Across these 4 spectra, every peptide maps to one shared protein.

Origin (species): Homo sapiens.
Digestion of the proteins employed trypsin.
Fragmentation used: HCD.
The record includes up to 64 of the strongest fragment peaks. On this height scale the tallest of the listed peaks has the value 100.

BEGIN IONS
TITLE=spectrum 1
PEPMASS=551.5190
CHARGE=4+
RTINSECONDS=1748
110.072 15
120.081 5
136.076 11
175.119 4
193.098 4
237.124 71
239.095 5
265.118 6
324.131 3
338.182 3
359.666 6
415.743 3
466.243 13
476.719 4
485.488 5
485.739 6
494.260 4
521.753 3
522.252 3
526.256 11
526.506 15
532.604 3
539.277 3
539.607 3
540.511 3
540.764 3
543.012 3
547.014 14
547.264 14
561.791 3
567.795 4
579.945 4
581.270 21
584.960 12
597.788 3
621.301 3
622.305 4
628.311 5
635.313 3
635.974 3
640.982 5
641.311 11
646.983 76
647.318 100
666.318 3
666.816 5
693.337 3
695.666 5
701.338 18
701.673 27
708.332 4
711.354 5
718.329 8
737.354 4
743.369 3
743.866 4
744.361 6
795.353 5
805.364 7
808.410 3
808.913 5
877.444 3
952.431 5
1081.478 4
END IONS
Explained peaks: 175.119 (y1 +R) | 338.182 (y2 +Y) | 466.243 (y3 +Q) | 581.270 (y4 +D) | 718.329 (y5 +H) | 359.666 (y5(2+)) | 805.364 (y6 +S) | 952.431 (y7 +F) | 476.719 (y7(2+)) | 1081.478 (y8 +E) | 597.788 (y9(2+) +L) | 666.318 (y10(2+) +H) | 744.361 (y11(2+) +R) | 808.410 (y12(2+) +K) | 539.277 (y12(3+)) | 584.960 (y13(3+) +H) | 646.983 (y15(3+) +GE) | 485.488 (y15(4+)) | 701.338 (y16(3+) +Y) | 526.256 (y16(4+)) | 265.118 (b2 +TY) | 561.791 (b9(2+)) | 743.369 (b12(2+) +EFS) | 579.945 (b14(3+) +HD) | 237.124 (a2) | 547.014 (parent-H2O(4+)) | 547.264 (parent-NH3(4+)) | 324.131 (int(GEH)) | 110.072 (Imm-H) | 120.081 (Imm-F) | 136.076 (Imm-Y) | 485.739 (y15(4+) iso1) | 526.506 (y16(4+) iso1) | 539.607 (y12(3+) iso1) | 647.318 (y15(3+) iso1) | 701.673 (y16(3+) iso1) | 743.866 (b12(2+) iso1) | 808.913 (y12(2+) iso1)
Proposed peptide: TYGEHKRHLEFSHDQYR
Match probability: 99%
Other contenders: -

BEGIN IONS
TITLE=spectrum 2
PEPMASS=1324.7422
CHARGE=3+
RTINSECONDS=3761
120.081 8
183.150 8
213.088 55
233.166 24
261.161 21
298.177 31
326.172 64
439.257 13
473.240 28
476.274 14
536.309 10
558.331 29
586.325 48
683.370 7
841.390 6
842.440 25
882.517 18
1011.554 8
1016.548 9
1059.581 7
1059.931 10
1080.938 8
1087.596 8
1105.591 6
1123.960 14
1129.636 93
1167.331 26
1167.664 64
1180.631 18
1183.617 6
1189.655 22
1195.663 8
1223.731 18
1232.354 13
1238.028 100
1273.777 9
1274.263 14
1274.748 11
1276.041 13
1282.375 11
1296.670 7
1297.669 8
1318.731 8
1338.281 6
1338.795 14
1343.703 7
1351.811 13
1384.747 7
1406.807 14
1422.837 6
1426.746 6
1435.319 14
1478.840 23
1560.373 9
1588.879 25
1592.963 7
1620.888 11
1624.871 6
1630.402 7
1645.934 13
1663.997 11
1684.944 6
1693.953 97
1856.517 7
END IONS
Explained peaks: 476.274 (y4) | 882.517 (y7 +RHI) | 1011.554 (y8 +E) | 1223.731 (y10 +VL) | 1351.811 (y11 +K) | 1422.837 (y12 +A) | 1592.963 (y14 +LG) | 1663.997 (y15 +A) | 1273.777 (y25(2+)) | 1338.281 (y26(2+) +E) | 1406.807 (y27(2+) +H) | 1435.319 (y28(2+) +G) | 1478.840 (y29(2+) +S) | 1560.373 (y30(2+) +Y) | 1588.879 (y31(2+) +G) | 1693.953 (y33(2+) +PI) | 1856.517 (y36(2+) +PDI) | 1238.028 (y36(3+)) | 261.161 (b2 +LF) | 473.240 (b4 +PD) | 586.325 (b5 +I) | 683.370 (b6 +P) | 1016.548 (b9 +IGY) | 1297.669 (b12 +SGH) | 1105.591 (b22(2+)) | 1684.944 (y33-H2O(2+)) | 233.166 (a2) | 558.331 (a5) | 1318.731 (parent-H2O(3+)) | 326.172 (int(PDI)) | 439.257 (int(DIPI)) | 536.309 (int(PDIPI)) | 120.081 (Imm-F)
Proposed peptide: LFPDIPIGYSGHETGIAISVAAVALGAKVLERHITLDK
Match probability: 99%
Other contenders: -

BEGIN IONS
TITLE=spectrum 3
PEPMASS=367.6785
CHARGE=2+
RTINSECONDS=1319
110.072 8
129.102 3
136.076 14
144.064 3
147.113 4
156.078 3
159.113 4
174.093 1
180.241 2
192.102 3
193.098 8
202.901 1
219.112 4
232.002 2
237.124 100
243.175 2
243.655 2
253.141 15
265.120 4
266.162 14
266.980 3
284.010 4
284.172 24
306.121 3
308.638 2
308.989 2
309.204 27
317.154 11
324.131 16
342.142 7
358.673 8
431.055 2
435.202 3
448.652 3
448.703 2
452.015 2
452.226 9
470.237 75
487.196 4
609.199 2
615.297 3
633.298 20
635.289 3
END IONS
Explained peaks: 147.113 (y1 +K) | 284.172 (y2 +H) | 470.237 (y4 +GE) | 633.298 (y5 +Y) | 317.154 (y5(2+)) | 265.120 (b2 +TY) | 129.102 (y1-H2O) | 266.162 (y2-H2O) | 452.226 (y4-H2O) | 308.638 (y5-NH3(2+)) | 237.124 (a2) | 358.673 (parent-H2O(2+)) | 306.121 (int(GEH-H2O)) | 324.131 (int(GEH)) | 487.196 (int(YGEH)) | 110.072 (Imm-H) | 136.076 (Imm-Y)
Proposed peptide: TYGEHK
Match probability: 85%
Other contenders: -

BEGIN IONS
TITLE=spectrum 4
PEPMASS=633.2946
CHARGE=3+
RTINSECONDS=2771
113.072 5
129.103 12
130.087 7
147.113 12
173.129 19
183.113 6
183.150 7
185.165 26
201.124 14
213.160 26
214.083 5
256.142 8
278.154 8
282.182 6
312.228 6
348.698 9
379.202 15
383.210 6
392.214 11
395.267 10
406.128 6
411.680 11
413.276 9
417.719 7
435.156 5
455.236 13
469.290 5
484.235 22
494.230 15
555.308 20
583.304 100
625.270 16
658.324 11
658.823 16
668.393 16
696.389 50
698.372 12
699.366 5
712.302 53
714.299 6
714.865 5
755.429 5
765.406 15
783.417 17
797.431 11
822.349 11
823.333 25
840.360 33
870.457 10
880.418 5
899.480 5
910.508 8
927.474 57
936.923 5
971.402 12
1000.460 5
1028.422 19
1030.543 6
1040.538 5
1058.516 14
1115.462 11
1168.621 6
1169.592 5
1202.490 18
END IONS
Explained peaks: 147.113 (y1 +K) | 278.154 (y2 +M) | 379.202 (y3 +T) | 494.230 (y4 +D) | 625.270 (y5 +M) | 712.302 (y6 +S) | 840.360 (y7 +Q) | 971.402 (y8 +M) | 1028.422 (y9 +G) | 1115.462 (y10 +S) | 1202.490 (y11 +S) | 256.142 (b2 +[Acetyl]-GR) | 484.235 (b4 +PM) | 583.304 (b5 +V) | 696.389 (b6 +I) | 348.698 (b6(2+)) | 783.417 (b7 +S) | 392.214 (b7(2+)) | 870.457 (b8 +S) | 927.474 (b9 +G) | 1058.516 (b10 +M) | 129.103 (y1-H2O) | 130.087 (y1-NH3) | 822.349 (y7-H2O) | 823.333 (y7-NH3) | 411.680 (y7-H2O(2+)) | 765.406 (b7-H2O) | 383.210 (b7-H2O(2+)) | 455.236 (b9-H2O(2+)) | 555.308 (a5) | 668.393 (a6) | 755.429 (a7) | 899.480 (a9) | 173.129 (int(IS-CO)) | 183.113 (int(IS-H2O)) | 201.124 (int(IS)) | 435.156 (int(SMDT))
Proposed peptide: [Acetyl]-GRPMVISSGMQSMDTMK
Match probability: 99%
Other contenders: -
Probably mixed in: VLVTVEEDDTIM[Oxidation]EELVDNHGKK, 4+, precursor 633.07. Ions: 213.160 (b2) | 312.228 (b3) | 413.276 (b4) | 469.290 (y4) | 797.431 (y7) | 910.508 (y8)

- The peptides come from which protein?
  N-acetylneuraminate-9-phosphate synthase (NANS, Q9NR45).

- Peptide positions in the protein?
  TYGEHK (80-85), TYGEHKRHLEFSHDQYR (80-96), GRPMVISSGMQSMDTMK (150-166), LFPDIPIGYSGHETGIAISVAAVALGAKVLERHITLDK (206-243).

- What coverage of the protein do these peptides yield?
  72 of 359 residues covered (20%).